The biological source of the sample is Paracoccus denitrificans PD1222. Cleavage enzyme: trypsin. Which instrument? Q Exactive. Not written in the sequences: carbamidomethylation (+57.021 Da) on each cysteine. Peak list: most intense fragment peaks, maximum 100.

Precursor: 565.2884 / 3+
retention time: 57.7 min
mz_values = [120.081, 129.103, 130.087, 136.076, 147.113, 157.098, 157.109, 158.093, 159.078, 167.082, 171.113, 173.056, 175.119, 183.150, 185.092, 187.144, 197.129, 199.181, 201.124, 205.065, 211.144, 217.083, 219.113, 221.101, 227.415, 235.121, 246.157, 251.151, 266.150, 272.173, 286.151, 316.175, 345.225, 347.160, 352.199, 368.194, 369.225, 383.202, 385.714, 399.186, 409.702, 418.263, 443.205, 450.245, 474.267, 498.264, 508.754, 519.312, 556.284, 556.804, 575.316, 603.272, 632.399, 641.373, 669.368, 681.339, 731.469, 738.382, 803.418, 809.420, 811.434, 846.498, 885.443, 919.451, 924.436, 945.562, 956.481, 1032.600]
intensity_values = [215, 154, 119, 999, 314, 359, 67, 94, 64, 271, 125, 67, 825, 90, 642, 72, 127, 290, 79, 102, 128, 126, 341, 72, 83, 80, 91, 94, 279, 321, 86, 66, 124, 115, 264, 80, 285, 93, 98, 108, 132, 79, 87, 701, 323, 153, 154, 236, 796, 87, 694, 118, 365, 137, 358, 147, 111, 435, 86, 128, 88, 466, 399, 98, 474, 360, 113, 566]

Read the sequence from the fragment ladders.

Given a precursor m/z of 565.2884 and a charge of 3+, the neutral mass equals 1692.843 Da.

Start at 19.018 (water plus a proton) and follow the y series from the C-terminus:
y1 175.119: +156.101 = R
y2 246.157: +71.038 = A
y3 345.225: +99.068 = V
y4 474.267: +129.042 = E
y5 575.316: +101.049 = T
y6 738.382: +163.066 = Y
y7 809.420: +71.038 = A
y8 924.436: +115.016 = D
Delta mass, final y ion to intact peptide (MH+): 769.41 = residues not identified by this step

b ions in order from the N-terminus, measured from a proton (1.007):
b 556.284: +555.277 = residues not identified by this step
b 669.368: +113.084 = L/I
b 885.443: +216.075 = a gap that could be D + T, or E + S
b 956.481: +71.038 = A

b 669.368 plus y 924.436 differs from the neutral mass plus two protons by 101.05 = T

Reading, N- to C-terminus: <gap 555.277>LTDAYTEVAR (unresolved stretches are given as masses). L = Leu or Ile.

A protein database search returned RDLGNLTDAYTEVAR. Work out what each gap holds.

- RDLGN: calculated 555.277, observed 555.277
Its calculated mass is 1692.843 Da, and the precursor gives 1692.843.

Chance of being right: 0.99
Peaks accounted for: {"136.08": "Y immonium", "175.12": "y1", "556.28": "b5", "575.32": "y5", "924.44": "y8", "738.38": "y6", "885.44": "b8", "669.37": "b6", "474.27": "y4", "641.37": "a6", "809.42": "y7", "345.23": "y3", "956.48": "b9", "385.71": "b7++", "158.09": "y1-NH3", "246.16": "y2", "368.19": "b3-NH3", "157.11": "y1-H2O"}